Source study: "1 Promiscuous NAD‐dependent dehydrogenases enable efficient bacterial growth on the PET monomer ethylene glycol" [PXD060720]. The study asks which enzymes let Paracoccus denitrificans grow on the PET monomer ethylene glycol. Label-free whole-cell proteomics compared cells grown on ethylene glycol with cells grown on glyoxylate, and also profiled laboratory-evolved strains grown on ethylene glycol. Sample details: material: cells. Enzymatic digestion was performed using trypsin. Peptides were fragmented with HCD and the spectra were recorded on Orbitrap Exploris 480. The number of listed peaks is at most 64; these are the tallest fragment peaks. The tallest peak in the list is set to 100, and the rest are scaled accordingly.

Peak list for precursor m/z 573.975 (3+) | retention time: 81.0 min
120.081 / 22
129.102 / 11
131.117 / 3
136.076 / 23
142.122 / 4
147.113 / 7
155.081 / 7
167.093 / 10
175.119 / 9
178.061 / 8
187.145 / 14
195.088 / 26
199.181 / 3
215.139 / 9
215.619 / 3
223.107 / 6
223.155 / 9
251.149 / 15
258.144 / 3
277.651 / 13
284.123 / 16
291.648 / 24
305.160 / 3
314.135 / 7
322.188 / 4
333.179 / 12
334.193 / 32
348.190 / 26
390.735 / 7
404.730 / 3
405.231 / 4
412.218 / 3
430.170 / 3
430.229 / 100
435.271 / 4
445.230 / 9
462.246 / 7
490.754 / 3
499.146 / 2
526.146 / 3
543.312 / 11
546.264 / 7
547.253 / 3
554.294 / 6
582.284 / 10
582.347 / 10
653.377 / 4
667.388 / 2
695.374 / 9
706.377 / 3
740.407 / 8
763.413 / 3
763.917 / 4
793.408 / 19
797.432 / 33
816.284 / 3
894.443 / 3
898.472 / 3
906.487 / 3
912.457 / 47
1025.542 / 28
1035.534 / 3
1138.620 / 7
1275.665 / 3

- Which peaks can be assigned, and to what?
  120.081 -> imm F; 167.093 -> a2; 175.119 -> y1; 195.088 -> b2; 223.155 -> internal-HL-CO; 251.149 -> internal-HL; 291.648 -> b5++; 305.160 -> y2-NH3; 314.135 -> b3-H2O; 322.188 -> y2; 348.190 -> b6++; 404.730 -> b7++; 435.271 -> y3; 445.230 -> b4; 462.246 -> b8++; 490.754 -> b9++; 554.294 -> a5; 582.284 -> b5; 653.377 -> y5; 695.374 -> b6; 740.407 -> y6; 763.413 -> y13++; 763.917 -> y13++ isotope; 797.432 -> y7; 894.443 -> y8-H2O; 912.457 -> y8; 1025.542 -> y9; 1138.620 -> y10

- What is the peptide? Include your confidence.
  GHHLHLIDGSAFIFR
Match probability: 99%

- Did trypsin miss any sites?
  None present.

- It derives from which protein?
  DNA polymerase I (polA, A1B356), residues 8 to 22.

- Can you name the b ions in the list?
  b2, b4, b5, b6, b7, b8 and b9.